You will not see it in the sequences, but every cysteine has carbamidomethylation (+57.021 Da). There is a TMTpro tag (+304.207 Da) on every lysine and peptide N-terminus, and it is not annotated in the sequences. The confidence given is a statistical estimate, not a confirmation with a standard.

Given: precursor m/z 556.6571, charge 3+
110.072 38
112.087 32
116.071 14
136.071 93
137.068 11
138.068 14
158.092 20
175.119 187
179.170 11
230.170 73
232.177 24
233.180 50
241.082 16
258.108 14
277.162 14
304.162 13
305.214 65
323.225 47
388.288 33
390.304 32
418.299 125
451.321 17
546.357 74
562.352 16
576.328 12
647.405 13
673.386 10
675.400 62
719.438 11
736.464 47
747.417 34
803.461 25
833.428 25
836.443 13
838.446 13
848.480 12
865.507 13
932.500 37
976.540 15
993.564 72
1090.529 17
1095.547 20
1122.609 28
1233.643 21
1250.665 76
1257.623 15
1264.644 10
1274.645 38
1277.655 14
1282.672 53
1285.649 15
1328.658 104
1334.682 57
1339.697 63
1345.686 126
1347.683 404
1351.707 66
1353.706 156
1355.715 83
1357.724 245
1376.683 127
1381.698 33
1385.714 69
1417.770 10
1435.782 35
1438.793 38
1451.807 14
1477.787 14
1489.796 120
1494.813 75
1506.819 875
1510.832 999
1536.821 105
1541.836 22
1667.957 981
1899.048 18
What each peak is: 175.119 = y1; 304.162 = y2; 736.464 = y3; 865.507 = y4; 993.564 = y5; 1122.609 = y6; 1250.665 = y7; 418.299 = b1; 546.357 = b2; 675.400 = b3; 803.461 = b4; 932.500 = b5; 158.092 = y1-NH3; 719.438 = y3-NH3; 848.480 = y4-NH3; 976.540 = y5-NH3; 1233.643 = y7-NH3; 390.304 = a1; 647.405 = a3; 1667.957 = prec; 112.087 = immonium R-NH3; 305.214 = whole tag
Proposed peptides:
#1 LQEQEKER	strong, 90%
PTMs: only the fixed ones; Precursor mass error: -0.3 ppm; Intensity explained: 30%; Bonds covered: 7 of 7; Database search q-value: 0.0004; Precursor neutral mass: 1666.949 Da

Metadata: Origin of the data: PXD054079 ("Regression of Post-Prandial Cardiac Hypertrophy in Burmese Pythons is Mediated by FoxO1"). The sample originates from Python bivittatus. Experimental condition: material: heart ventricle tissue; mixed: pooled feeding timepoints (TMT multiplex). The digesting enzyme was trypsin. These spectra were measured on Q Exactive HF-X. Where isotope peaks gave a fragment's charge, it was converted to its singly charged m/z.